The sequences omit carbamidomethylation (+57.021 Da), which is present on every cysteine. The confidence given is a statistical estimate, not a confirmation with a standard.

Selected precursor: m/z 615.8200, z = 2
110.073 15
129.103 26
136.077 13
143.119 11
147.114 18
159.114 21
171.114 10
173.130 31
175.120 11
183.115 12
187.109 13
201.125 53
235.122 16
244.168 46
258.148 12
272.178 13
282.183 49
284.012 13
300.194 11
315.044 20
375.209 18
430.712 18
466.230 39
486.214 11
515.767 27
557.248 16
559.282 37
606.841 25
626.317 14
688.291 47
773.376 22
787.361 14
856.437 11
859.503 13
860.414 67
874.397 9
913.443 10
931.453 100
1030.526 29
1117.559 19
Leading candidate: LSVASFNHMPK [90%]
PTMs: none
Monoisotopic mass: 1229.6227 Da
Explained intensity: 78%
Bonds covered: 9 of 10
From protein: Slit homolog 2 protein (SLIT2, O94813)
Position in protein: 190-200
Residues the ladder does not order: N7-H8
Matched peaks: 110.073: immonium H, 129.103: y1-H2O, 143.119: int(VA-CO), 147.114: y1, 159.114: int(SV-CO), 171.114: int(VA), 173.130: a2, 183.115: b2-H2O, 187.109: int(SV), 201.125: b2, 244.168: y2, 258.148: int(SVA), 282.183: b3-H2O, 300.194: b3, 375.209: y3, 430.712: y7++, 466.230: y8++, 486.214: int(SFNH), 515.767: y9++, 559.282: y10++, 626.317: y5, 773.376: y6, 856.437: b8, 860.414: y7, 913.443: y8-H2O, 931.453: y8, 1030.526: y9, 1117.559: y10

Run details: Sampled organism(s): Homo sapiens. The peptides come from proteins digested with trypsin. Fragmentation used: HCD.